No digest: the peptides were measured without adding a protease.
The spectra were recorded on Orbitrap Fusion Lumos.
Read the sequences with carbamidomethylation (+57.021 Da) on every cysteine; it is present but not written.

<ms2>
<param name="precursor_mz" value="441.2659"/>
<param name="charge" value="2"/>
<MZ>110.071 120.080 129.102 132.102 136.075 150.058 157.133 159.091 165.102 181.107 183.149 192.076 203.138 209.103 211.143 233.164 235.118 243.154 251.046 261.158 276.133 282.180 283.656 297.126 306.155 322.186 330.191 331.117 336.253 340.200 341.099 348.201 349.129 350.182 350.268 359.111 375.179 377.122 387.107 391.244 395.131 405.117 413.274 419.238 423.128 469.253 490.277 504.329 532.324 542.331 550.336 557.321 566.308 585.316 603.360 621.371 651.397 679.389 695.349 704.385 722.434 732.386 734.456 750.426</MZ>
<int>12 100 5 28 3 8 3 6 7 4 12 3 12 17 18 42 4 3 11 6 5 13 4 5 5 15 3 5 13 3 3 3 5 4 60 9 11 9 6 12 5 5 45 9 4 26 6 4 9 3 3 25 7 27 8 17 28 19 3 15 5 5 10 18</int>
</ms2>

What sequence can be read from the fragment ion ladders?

The precursor at m/z 441.2659 with charge 2+ has a neutral mass of 880.517 Da.

y series (read from the C-terminus; start 19.018, water plus a proton):
y1 132.102: +113.084 = L/I
y2 203.138: +71.036 = A
y4 413.274: +210.136 = a gap (could be L/I + P, in either order)
y5 550.336: +137.062 = H
y6 621.371: +71.035 = A
y7 734.456: +113.085 = L/I
From the end of the y ladder to the whole peptide (MH+): 147.07 = F

Reading the b ions from the N-terminus, with a proton (1.007) as the start:
b2 261.158: +260.151 = a gap (could be F + L/I, in either order)
b4 469.253: +208.095 = a gap (could be A + H, in either order)
b5 566.308: +97.055 = P
b6 679.389: +113.081 = L/I
b7 750.426: +71.037 = A
Whole peptide (MH+, less water) minus the last b ion: 113.09 = L/I

Match: FLAHPLAL, calculated mass 880.517 Da. Telling L from I takes more than these masses.

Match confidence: 99%
What each peak is:
132.102 → y1
203.138 → y2
413.274 → y4
550.336 → y5
621.371 → y6
734.456 → y7
261.158 → b2
469.253 → b4
566.308 → b5
283.656 → b5^2
679.389 → b6
340.200 → b6^2
750.426 → b7
233.164 → a2
651.397 → a6
722.434 → a7
181.107 → internal-AH-CO
183.149 → internal-PL-CO
209.103 → internal-AH
211.143 → internal-PL
235.118 → internal-HP
282.180 → internal-PLA
306.155 → internal-AHP
322.186 → internal-LAH
348.201 → internal-HPL
419.238 → internal-LAHP
110.071 → imm H
120.080 → imm F